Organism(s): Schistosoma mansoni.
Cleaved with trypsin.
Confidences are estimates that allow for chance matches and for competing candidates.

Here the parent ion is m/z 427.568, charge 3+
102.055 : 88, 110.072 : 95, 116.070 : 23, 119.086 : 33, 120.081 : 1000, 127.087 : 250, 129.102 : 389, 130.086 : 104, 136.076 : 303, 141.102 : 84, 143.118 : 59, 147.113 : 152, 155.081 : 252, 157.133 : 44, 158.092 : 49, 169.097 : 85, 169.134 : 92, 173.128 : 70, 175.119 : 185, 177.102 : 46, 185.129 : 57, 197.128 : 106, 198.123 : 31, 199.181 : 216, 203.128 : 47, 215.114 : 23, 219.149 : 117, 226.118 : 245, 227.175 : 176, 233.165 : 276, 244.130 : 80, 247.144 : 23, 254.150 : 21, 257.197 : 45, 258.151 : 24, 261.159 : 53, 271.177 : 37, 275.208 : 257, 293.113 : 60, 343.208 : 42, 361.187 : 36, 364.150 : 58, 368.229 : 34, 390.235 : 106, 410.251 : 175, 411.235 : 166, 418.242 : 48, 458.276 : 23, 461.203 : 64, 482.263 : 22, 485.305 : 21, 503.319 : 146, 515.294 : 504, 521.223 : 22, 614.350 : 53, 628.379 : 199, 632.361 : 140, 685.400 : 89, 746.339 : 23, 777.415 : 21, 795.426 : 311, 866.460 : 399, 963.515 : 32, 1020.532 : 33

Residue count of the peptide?
11 residues long.

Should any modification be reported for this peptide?
No modification to report.

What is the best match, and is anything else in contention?
LFGPAYEIDKK
ID confidence: 0.99

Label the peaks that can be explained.
147.113 y1, 275.208 y2, 390.235 y3, 503.319 y4, 632.361 y5, 795.426 y6, 866.460 y7, 963.515 y8, 482.263 y8²⁺, 1020.532 y9, 261.159 b2, 129.102 y1-H2O, 130.086 y1-NH3, 257.197 y2-H2O, 485.305 y4-H2O, 614.350 y5-H2O, 777.415 y6-H2O, 233.165 a2, 127.087 internal-GP-CO, 141.102 internal-PA-CO, 155.081 internal-GP, 169.097 internal-PA, 226.118 internal-GPA, 244.130 internal-DK, 293.113 internal-YE, 364.150 internal-AYE, 461.203 internal-PAYE, 521.223 internal-YEID, 102.055 immonium E, 120.081 immonium F, 136.076 immonium Y

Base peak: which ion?
m/z 120.081 is labelled immonium F, which refers to the immonium ion of phenylalanine.

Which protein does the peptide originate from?
SPRY domain containing protein (A0A3Q0KUE6), residues 888 to 898; the same sequence is also encoded elsewhere (other genes: 2).

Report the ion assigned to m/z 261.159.
That peak, m/z 261.159, is b2: the first 2 residues (LF), charge 1+.

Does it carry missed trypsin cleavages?
1, located after K10.